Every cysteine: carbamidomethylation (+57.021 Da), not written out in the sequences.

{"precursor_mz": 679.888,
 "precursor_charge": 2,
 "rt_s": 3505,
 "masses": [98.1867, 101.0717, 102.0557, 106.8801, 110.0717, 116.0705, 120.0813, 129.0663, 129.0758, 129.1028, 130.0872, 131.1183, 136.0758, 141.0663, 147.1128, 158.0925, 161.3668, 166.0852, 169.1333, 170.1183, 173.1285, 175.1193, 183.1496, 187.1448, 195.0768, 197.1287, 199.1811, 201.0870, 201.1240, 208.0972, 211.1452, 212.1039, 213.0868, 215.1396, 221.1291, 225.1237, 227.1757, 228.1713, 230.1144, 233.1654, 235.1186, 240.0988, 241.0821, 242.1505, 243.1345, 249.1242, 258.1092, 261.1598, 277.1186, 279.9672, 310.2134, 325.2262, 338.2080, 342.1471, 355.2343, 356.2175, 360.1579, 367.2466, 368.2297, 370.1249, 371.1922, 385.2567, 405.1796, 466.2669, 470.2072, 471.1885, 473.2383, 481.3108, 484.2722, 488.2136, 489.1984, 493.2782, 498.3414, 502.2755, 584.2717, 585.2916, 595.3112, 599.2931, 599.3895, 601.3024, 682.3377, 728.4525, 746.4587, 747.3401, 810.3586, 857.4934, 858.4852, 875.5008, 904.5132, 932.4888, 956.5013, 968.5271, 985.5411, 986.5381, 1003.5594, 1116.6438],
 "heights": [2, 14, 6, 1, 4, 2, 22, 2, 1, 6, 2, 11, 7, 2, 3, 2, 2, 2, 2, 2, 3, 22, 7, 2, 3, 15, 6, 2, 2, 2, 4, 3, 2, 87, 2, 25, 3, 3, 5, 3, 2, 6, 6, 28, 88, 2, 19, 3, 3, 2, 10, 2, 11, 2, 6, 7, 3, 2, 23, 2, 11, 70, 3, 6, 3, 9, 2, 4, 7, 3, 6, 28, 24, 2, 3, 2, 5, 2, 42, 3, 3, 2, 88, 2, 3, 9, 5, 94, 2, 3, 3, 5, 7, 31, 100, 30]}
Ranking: {"ELIQEFTLPIR": "almost certain, 99%"}
Modified residues: none | Chemical formula: C63H103N15O18 | Share of listed intensity explained: 83% | Bond coverage: 8 of 10 | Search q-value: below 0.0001 | Measured neutral mass: 1357.761 Da
Identified fragments: imm(Q) at 101.0717; a1 at 102.0557; imm(F) at 120.0813; y1-NH3 at 158.0925; y1 at 175.1193; LP-CO internal at 183.1496; LI-CO internal at 199.1811; LP internal at 211.1452; a2 at 215.1396; FT-CO internal at 221.1291; b2-H2O at 225.1237; LI internal at 227.1757; QE-CO internal at 230.1144; QE-H2O internal at 240.0988; IQ internal at 242.1505; b2 at 243.1345; FT internal at 249.1242; QE internal at 258.1092; EF internal at 277.1186; b3-H2O at 338.2080; LIQ internal at 355.2343; b3 at 356.2175; y3-H2O at 367.2466; y3-NH3 at 368.2297; IQE internal at 371.1922; y3 at 385.2567; QEF internal at 405.1796; b4-H2O at 466.2669; y4-NH3 at 481.3108; y8-H2O++ at 493.2782; y4 at 498.3414; b5-H2O at 595.3112; y5 at 599.3895; y6-H2O at 728.4525; y6 at 746.4587; y7-H2O at 857.4934; y7 at 875.5008; y8-H2O at 985.5411; y8-NH3 at 986.5381; y8 at 1003.5594; y9 at 1116.6438

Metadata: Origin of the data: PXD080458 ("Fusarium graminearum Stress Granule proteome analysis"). Origin (species): Fusarium graminearum. The study characterises heat shock-induced stress granule-like structures in the wheat pathogen Fusarium graminearum, using purification followed by RNA-seq and proteomics. Proteins in the stress granule-enriched fraction were compared with whole-cell lysate under heat shock to find putative stress granule components, such as the mRNA export factor FgYra1. Sample details: extract: stress granule-enriched fraction. Proteolysis was carried out with trypsin. The mass spectrometer used for acquisition was Q Exactive.